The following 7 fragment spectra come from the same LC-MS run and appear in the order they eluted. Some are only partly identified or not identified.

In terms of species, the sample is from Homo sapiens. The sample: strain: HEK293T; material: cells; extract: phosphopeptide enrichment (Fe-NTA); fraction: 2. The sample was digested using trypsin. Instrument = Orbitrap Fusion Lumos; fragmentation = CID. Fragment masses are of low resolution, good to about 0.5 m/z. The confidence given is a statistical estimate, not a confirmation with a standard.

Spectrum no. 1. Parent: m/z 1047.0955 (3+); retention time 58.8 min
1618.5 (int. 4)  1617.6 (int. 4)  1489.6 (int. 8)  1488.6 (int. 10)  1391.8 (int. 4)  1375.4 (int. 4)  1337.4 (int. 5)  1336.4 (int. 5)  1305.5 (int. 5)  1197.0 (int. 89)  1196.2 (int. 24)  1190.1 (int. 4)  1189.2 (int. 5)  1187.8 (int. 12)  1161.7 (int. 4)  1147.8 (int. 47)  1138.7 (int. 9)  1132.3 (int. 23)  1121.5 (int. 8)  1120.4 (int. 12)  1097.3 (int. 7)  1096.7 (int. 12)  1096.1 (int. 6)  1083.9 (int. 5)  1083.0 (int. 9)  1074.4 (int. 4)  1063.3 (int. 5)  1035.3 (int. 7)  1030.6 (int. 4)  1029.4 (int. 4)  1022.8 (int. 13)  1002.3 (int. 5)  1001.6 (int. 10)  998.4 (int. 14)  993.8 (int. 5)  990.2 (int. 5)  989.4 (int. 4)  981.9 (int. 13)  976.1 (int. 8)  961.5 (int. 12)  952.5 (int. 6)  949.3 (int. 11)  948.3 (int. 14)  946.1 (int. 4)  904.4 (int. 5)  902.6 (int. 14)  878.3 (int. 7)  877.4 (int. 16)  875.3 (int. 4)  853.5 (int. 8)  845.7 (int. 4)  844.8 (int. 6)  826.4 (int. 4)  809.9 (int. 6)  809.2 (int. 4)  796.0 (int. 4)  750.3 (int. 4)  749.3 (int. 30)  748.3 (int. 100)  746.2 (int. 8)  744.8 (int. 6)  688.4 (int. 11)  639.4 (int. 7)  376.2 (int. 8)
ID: (tmt)-DHFYS(ph)DDDAIEADSEGDAEPC(cam)DK(tmt) [high]
Fragment ions: 376.2 -> y1 +K(tmt), 748.3 -> y4 +PC(cam)D, 877.4 -> y5 +E, 948.3 -> y6 +A, 1063.3 -> y7 +D, 1120.4 -> y8 +G, 1336.4 -> y10 +SE, 826.4 -> y13^2+ +EAD, 976.1 -> y16^2+ +DAI, 1074.4 -> b6, 1375.4 -> b9 +DDA, 688.4 -> b9^2+, 1488.6 -> b10 +I, 744.8 -> b10^2+, 1617.6 -> b11 +E, 809.2 -> b11^2+, 844.8 -> b12^2+ +A, 902.6 -> b13^2+ +D, 1096.7 -> b17^2+, 1132.3 -> b18^2+ +A, 639.4 -> b9-98^2+, 796.0 -> b12-98^2+, 853.5 -> b13-98^2+, 961.5 -> b15-98^2+, 1001.6 -> b15-18^2+, 1083.0 -> b18-98^2+, 1147.8 -> b19-98^2+, 1196.2 -> b20-98^2+ or b19^2+, 749.3 -> y4 13C, 878.3 -> y5 13C, 1121.5 -> y8 13C, 1489.6 -> b10 13C, 1618.5 -> b11 13C

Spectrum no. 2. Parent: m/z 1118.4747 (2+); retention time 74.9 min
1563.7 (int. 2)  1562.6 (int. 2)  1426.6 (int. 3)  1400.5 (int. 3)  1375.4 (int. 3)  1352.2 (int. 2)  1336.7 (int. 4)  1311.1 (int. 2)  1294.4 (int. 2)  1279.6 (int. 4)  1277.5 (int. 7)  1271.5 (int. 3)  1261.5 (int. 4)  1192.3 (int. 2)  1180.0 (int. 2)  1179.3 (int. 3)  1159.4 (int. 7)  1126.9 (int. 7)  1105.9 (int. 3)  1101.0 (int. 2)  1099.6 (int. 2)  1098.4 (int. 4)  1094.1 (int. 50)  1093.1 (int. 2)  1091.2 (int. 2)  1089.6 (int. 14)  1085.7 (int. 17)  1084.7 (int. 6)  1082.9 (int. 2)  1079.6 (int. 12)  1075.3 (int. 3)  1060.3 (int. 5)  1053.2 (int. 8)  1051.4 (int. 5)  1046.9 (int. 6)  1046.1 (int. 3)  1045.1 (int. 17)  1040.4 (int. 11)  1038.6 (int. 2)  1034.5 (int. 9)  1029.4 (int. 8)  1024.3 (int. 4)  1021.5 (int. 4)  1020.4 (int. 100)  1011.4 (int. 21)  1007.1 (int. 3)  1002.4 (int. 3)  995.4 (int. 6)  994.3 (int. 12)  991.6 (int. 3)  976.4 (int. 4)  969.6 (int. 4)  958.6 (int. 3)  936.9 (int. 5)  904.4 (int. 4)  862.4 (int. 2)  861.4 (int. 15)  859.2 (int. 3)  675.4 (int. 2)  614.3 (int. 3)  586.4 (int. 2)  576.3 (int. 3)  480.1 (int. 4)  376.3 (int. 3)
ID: (tmt)-EGS(ph)EFSFS(ph)DGEVAEK(tmt) [fairly high]; alternatively (tmt)-EGS(ph)EFS(ph)FSDGEVAEK(tmt) [very low]
Fragment ions, assuming the first: 376.3 -> y1 +K(tmt), 576.3 -> y3 +AE, 675.4 -> y4 +V, 861.4 -> y6 +GE, 976.4 -> y7 +D, 859.2 -> b5, 1375.4 -> b9, 958.6 -> y7-18, 1279.6 -> y10-98, 1426.6 -> y11-98, 614.3 -> b4-98, 1075.3 -> b7-18, 1277.5 -> b9-98, 1562.6 -> b12-98, 862.4 -> y6 13C, 1563.7 -> b12-98 13C

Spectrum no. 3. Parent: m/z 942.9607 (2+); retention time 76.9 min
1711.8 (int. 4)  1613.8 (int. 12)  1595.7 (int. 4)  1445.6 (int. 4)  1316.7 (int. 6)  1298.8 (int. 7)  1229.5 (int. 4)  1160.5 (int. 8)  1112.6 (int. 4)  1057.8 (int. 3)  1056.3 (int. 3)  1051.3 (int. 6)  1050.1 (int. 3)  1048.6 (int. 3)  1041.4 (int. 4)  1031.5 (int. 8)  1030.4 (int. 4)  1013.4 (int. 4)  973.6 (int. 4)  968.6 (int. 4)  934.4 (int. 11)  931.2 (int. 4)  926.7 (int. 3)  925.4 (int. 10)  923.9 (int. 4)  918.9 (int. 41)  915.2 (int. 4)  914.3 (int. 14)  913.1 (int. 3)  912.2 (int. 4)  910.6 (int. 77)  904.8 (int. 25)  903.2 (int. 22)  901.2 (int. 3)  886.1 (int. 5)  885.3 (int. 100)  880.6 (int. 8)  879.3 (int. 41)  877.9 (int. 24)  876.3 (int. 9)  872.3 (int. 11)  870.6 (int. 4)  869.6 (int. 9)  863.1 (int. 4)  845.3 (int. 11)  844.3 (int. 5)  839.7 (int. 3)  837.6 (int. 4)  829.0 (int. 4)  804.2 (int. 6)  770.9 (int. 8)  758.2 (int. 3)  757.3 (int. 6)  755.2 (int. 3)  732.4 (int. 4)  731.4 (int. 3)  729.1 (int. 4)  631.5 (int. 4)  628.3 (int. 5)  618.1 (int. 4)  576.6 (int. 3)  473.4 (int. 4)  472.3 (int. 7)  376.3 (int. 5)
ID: (tmt)-LES(ph)SEGEIIQTVDR [low]; alternatively (tmt)-LESS(ph)EGEIIQTVDR [low]
Fragment ions, assuming the first: 731.4 -> y6, 973.6 -> y8 +EI, 1030.4 -> y9 +G, 1041.4 -> b7, 1595.7 -> b12, 1229.5 -> y11-17, 628.3 -> b4-98, 757.3 -> b5-98, 758.2 -> b5-98 13C

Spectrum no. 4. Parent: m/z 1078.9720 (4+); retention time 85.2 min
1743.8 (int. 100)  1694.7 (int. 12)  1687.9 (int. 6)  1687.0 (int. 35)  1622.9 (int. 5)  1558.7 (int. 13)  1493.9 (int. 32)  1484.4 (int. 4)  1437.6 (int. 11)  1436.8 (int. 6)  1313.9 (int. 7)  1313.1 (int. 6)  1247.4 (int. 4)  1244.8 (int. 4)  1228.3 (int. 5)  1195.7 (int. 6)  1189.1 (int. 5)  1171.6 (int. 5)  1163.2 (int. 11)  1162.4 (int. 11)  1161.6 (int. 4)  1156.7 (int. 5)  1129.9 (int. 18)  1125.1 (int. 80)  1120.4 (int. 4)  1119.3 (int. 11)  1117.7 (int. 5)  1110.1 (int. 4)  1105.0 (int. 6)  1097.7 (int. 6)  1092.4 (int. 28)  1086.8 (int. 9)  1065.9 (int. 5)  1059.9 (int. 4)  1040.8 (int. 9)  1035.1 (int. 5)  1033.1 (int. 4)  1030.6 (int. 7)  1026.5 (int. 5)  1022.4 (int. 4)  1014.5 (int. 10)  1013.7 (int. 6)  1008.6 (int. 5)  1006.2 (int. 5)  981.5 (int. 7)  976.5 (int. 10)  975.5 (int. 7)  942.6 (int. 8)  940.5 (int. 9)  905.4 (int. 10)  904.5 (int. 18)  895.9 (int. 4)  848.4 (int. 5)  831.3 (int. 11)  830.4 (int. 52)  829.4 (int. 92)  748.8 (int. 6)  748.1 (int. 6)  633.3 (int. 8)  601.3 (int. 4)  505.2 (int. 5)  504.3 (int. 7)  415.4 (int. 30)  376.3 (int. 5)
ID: (tmt)-NGFPHPEPDC(cam)NPSEAASEES(ph)NS(ph)EIEQEIPVEQK(tmt) [very low]; alternatively (tmt)-NGFPHPEPDC(cam)NPSEAAS(ph)EES(ph)NSEIEQEIPVEQK(tmt) [very low]; alternatively (tmt)-NGFPHPEPDC(cam)NPSEAAS(ph)EESNS(ph)EIEQEIPVEQK(tmt) [very low]
Fragment ions, assuming the first: 376.3 -> y1 +K(tmt), 504.3 -> y2 +Q, 633.3 -> y3 +E, 829.4 -> y5 +PV, 415.4 -> y5^2+, 942.6 -> y6 +I, 1008.6 -> b7, 904.5 -> b14^2+, 975.5 -> b16^2+ +AA, 1129.9 -> y16-18^2+, 830.4 -> y5 13C

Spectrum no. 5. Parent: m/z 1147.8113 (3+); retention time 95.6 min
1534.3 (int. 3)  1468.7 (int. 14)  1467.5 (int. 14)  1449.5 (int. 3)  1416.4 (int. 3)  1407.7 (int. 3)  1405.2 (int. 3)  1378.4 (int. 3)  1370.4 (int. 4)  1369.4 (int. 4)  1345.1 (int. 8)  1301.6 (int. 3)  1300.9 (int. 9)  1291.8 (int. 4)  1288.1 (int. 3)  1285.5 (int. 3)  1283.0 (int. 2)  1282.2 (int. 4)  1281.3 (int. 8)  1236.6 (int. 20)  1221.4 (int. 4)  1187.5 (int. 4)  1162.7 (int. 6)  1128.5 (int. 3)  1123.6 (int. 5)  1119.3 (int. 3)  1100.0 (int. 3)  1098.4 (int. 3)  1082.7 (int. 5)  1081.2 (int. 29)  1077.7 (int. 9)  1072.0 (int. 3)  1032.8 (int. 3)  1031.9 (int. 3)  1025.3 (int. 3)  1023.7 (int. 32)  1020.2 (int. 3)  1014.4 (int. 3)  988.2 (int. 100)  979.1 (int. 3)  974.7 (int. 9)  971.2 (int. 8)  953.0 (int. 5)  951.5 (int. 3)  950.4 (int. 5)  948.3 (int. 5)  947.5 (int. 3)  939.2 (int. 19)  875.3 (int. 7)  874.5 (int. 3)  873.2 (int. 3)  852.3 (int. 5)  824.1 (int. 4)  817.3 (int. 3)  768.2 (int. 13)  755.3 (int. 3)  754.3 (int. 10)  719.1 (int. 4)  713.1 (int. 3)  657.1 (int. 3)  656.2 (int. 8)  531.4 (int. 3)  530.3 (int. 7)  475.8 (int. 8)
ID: (ac)-ASES(ph)DTEEFYDAPEDVHLGGGYPVGS(ph)PGK(tmt) [low]; alternatively (ac)-AS(ph)ESDTEEFYDAPEDVHLGGGYPVGS(ph)PGK(tmt) [low]; alternatively (ac)-ASESDT(ph)EEFYDAPEDVHLGGGYPVGS(ph)PGK(tmt) [very low]
Fragment ions, assuming the first: 530.3 -> y3 +PGK(tmt), 754.3 -> y5 +GS(ph), 950.4 -> y7 +PV, 475.8 -> y7^2+, 817.3 -> y14^2+, 988.2 -> y17^2+ +PED, 1023.7 -> y18^2+ +A, 1162.7 -> y20^2+ +YD, 1300.9 -> y22^2+ +EF, 713.1 -> b6, 971.2 -> b8 +EE, 1281.3 -> b10 +FY, 1467.5 -> b12 +DA, 656.2 -> y5-98, 852.3 -> y7-98, 974.7 -> y18-98^2+, 1031.9 -> y19-98^2+, 1077.7 -> y28-98^3+, 824.1 -> b7-18, 873.2 -> b8-98, 1020.2 -> b9-98, 1378.4 -> b11-18, 1369.4 -> b12-98, 1407.7 -> b26-98^2+, 768.2 -> y13^2+ or y14-98^2+, 939.2 -> y17-98^2+ or y16^2+, 1081.2 -> y19^2+ or y27^3+, 531.4 -> y3 13C, 657.1 -> y5-98 13C, 951.5 -> y7 13C, 1282.2 -> b10 13C, 1468.7 -> b12 13C

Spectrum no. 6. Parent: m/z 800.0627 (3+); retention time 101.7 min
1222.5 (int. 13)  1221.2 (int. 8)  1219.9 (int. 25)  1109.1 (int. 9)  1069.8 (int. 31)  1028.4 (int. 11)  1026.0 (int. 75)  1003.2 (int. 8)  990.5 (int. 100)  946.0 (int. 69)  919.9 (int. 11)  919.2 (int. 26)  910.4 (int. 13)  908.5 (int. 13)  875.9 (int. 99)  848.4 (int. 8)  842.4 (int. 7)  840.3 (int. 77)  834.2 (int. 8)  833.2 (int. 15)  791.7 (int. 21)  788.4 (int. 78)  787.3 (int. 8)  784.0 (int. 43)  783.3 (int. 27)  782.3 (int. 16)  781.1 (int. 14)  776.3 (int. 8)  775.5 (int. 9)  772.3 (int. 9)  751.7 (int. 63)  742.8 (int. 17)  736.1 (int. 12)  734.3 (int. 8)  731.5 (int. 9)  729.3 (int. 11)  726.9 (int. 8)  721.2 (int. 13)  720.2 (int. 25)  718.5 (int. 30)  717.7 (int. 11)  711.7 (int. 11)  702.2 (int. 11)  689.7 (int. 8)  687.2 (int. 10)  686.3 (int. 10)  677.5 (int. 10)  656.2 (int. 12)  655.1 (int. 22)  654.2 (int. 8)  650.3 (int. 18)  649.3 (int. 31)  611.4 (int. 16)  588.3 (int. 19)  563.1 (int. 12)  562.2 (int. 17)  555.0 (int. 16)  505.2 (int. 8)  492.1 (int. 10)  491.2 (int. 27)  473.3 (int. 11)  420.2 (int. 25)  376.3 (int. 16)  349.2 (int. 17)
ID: (tmt)-GS(ph)PQSAAAELSSGLLASAAASSR [low]; alternatively (tmt)-GSPQS(ph)AAAELSSGLLASAAASSR [very low]; alternatively (tmt)-GSPQSAAAELS(ph)SGLLASAAASSR [very low]
Fragment ions, assuming the first: 349.2 -> y3 +SSR, 420.2 -> y4 +A, 491.2 -> y5 +A, 562.2 -> y6 +A, 649.3 -> y7 +S, 720.2 -> y8 +A, 908.5 -> b7, 655.1 -> b11^2+, 726.9 -> b13^2+ +SG, 783.3 -> b14^2+ +L, 840.3 -> b15^2+ +L, 875.9 -> b16^2+ +A, 919.2 -> b17^2+ +S, 990.5 -> b19^2+ +AA, 1026.0 -> b20^2+ +A, 734.3 -> b14-98^2+, 492.1 -> y5 13C, 721.2 -> y8 13C

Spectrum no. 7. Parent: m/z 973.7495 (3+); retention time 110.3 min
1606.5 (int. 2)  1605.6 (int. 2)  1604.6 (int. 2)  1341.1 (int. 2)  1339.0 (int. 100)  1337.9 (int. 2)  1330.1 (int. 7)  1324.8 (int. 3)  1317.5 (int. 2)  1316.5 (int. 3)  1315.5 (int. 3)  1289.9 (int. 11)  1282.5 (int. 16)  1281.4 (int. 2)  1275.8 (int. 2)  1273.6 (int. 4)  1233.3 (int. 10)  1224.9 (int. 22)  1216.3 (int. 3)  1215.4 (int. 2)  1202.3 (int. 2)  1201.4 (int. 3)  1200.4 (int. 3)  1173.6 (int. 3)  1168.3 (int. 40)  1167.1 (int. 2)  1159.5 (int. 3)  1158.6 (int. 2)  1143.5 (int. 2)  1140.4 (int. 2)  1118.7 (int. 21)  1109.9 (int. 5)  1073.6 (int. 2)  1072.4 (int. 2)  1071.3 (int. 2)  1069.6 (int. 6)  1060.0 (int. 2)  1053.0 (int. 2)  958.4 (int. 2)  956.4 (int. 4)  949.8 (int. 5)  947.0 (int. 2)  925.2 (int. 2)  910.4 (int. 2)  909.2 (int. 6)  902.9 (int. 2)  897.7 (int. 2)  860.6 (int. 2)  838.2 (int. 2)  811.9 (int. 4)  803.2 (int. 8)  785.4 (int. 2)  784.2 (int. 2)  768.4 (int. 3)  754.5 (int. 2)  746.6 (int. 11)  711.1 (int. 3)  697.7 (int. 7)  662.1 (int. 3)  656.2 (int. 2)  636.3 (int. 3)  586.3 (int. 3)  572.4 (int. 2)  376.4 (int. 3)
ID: (tmt)-QMFSDAGS(ph)GDDALDGDDDLVIDIPE [fairly high]
Fragment ions: 586.3 -> y5, 1200.4 -> y11, 1315.5 -> y12 +D, 636.3 -> b3 +(tmt)-QMF, 838.2 -> b5 +SD, 746.6 -> b12^2+, 1604.6 -> b13 +L, 860.6 -> b14^2+ +D, 1118.7 -> b20-98^2+, 1158.6 -> b20-18^2+, 1316.5 -> y12 13C, 1605.6 -> b13 13C